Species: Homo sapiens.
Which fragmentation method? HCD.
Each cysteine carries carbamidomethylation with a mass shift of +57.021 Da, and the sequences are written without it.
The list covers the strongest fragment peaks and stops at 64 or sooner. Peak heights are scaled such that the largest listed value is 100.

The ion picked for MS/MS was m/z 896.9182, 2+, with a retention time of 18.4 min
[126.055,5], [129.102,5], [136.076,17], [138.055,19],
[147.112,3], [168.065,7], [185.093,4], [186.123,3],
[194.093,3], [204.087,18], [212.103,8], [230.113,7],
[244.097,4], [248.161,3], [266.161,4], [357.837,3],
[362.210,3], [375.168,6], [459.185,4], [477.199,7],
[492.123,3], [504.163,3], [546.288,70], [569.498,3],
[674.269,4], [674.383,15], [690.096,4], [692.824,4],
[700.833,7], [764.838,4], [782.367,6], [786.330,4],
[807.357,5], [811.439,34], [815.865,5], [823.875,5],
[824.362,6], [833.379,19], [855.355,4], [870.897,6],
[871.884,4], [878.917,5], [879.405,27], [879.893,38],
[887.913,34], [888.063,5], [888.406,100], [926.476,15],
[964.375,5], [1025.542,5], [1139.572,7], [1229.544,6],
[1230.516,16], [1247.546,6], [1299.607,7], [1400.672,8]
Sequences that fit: {"QTYTCNVDHKPSNTK": "99%"}
Modified residues: only the fixed ones
Formula: C74H117N23O27S
Precursor error: +0.5 ppm
Protein: Immunoglobulin heavy constant gamma 2 (IGHG2, P01859)
Position in protein: 79-93
Taxon: Homo sapiens
Order not fixed by the main ion series: Q1-T2, P11-S12
Annotated peaks: 888.406 = precursor-NH3^2; 546.288 = y5; 887.913 = precursor-H2O^2; 811.439 = y7; 136.076 = Imm-Y; 1230.516 = b10-NH3; 674.383 = y6; 926.476 = y8; 1400.672 = y12; 212.103 = b2-H2O; 230.113 = b2; 1299.607 = y11; 700.833 = y12^2; 1139.572 = y10; 477.199 = b4-NH3; 1229.544 = b10-H2O; 375.168 = b3-H2O; 1247.546 = b10; 824.362 = y14-NH3^2; 782.367 = y13^2; 964.375 = b8-H2O; 129.102 = y1-H2O; 823.875 = b14^2; 1025.542 = y9; 764.838 = b13-NH3^2; 185.093 = int PS; 266.161 = int HK; 248.161 = y2; 362.210 = y3; 147.112 = y1